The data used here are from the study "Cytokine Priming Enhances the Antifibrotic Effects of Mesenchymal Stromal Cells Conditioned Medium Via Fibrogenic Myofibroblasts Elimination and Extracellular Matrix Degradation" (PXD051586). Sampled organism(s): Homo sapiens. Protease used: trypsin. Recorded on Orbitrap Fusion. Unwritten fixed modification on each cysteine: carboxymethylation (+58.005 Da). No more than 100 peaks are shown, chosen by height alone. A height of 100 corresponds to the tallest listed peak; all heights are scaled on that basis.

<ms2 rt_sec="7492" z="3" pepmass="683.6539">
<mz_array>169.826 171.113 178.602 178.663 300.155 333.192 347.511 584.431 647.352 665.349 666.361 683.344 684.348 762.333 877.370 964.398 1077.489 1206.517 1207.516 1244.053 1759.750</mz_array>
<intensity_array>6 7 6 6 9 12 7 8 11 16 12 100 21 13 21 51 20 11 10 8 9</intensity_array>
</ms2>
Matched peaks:
171.113  b2
300.155  int DAL
333.192  y2
762.333  y6
877.370  y7
964.398  y8
1077.489  y9
1206.517  y10
1207.516  y10 13C
Leading candidate: GLCVDALIELSDENADWK
Confidence in the match: fairly confident
Molecular formula: C88H137N21O33S
Calculated monoisotopic mass: 2047.9408 Da
Error: -0.5 ppm
Backbone bonds with an ion: 7 of 17
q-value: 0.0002
Source protein: Follistatin-related protein 1 (FSTL1, Q12841)
Species: Homo sapiens
Observed mass: 2047.940 Da